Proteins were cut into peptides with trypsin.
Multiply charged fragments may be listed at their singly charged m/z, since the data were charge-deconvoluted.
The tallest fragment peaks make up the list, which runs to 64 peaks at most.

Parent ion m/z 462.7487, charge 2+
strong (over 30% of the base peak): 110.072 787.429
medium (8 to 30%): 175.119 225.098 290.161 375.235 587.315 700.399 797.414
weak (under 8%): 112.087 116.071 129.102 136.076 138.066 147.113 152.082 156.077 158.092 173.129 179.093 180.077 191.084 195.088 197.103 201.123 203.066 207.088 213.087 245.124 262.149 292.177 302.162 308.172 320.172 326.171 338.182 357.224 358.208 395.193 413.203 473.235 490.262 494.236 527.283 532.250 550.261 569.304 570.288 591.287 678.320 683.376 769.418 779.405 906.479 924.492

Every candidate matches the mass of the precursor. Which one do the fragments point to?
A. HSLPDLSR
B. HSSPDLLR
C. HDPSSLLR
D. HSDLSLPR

A - HSLPDLSR.

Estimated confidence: confident, 99%
Annotation: [(110.072, "imm. H"), (112.087, "imm. R-NH3"), (158.092, "y1-NH3+"), (173.129, "int SL-CO"), (175.119, "y1+"), (197.103, "a2+"), (201.123, "int SL"), (207.088, "b2-H2O+"), (213.087, "int PD"), (225.098, "b2+"), (245.124, "y2-NH3+"), (262.149, "y2+"), (320.172, "b3-H2O+"), (326.171, "int LPD"), (338.182, "b3+"), (357.224, "y3-H2O+"), (358.208, "y3-NH3+"), (375.235, "y3+"), (413.203, "int SLPD"), (473.235, "y4-NH3+"), (490.262, "y4+"), (532.250, "b5-H2O+"), (550.261, "b5+"), (569.304, "y5-H2O+"), (570.288, "y5-NH3+"), (587.315, "y5+"), (683.376, "y6-NH3+"), (700.399, "y6+"), (769.418, "y7-H2O+"), (787.429, "y7+"), (924.492, "parent+")]